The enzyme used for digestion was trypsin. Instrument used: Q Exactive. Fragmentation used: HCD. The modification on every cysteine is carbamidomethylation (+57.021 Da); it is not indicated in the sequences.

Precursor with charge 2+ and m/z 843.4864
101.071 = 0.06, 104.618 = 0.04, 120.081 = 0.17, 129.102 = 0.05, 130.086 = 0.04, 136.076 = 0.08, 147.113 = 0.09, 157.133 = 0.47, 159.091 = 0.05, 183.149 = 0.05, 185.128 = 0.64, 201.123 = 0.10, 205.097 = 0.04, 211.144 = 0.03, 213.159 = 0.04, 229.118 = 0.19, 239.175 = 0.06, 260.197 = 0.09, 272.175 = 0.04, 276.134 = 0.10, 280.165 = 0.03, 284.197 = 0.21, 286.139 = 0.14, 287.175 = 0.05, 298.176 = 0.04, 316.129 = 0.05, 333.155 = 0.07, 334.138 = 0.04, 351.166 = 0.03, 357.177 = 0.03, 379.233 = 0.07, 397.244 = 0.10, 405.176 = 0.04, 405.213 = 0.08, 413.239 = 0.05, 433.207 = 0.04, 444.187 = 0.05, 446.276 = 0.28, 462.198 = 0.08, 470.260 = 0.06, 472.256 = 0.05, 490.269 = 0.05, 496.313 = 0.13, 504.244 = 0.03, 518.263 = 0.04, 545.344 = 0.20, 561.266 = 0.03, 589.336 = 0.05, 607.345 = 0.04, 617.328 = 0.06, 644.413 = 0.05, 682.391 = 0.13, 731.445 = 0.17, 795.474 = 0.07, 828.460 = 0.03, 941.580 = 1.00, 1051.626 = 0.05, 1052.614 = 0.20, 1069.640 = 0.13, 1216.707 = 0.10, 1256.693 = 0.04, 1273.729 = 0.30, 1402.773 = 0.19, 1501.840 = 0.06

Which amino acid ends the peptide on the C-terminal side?
Lysine, written K.

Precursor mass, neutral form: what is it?
Applying (m/z − 1.00728) × 2 yields 1684.958 Da.

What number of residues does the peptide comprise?
A total of 15 residues.

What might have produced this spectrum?
1) AIVEGFQPISVVWLK	99%

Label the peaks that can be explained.
941.580 = y8 | 185.128 = b2 | 157.133 = a2 | 1273.729 = y11 | 446.276 = y3 | 284.197 = b3 | 545.344 = y4 | 1052.614 = y9-NH3 | 229.118 = int VE | 1402.773 = y12 | 731.445 = y6 | 120.081 = imm(F) | 286.139 = int VEG | 682.391 = int PISVVW | 496.313 = int PISVV | 1069.640 = y9 | 1216.707 = y10 | 397.244 = int PISV | 201.123 = int IS | 276.134 = int FQ | 147.113 = y1 | 260.197 = y2 | 462.198 = int EGFQ | 333.155 = int GFQ | 617.328 = b6 | 101.071 = imm(Q) | 470.260 = b5 | 1501.840 = y13 | 644.413 = y5 | 183.149 = int PI-CO | 413.239 = b4 | 472.256 = int SVVW | 1051.626 = y9-H2O | 589.336 = a6 | 129.102 = y1-H2O | 159.091 = imm(W) | 316.129 = int EGF-H2O | 334.138 = int EGF | 298.176 = int PIS | 433.207 = int VEGF | 130.086 = y1-NH3 | 1256.693 = y11-NH3 | 213.159 = int IV | 205.097 = int GF | 211.144 = int PI | 280.165 = int PIS-H2O

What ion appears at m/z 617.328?
m/z: 617.328 | Ion: b6 | Description: the first 6 residues (AIVEGF), charge 1+

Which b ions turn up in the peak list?
b2, b3, b4, b5 and b6.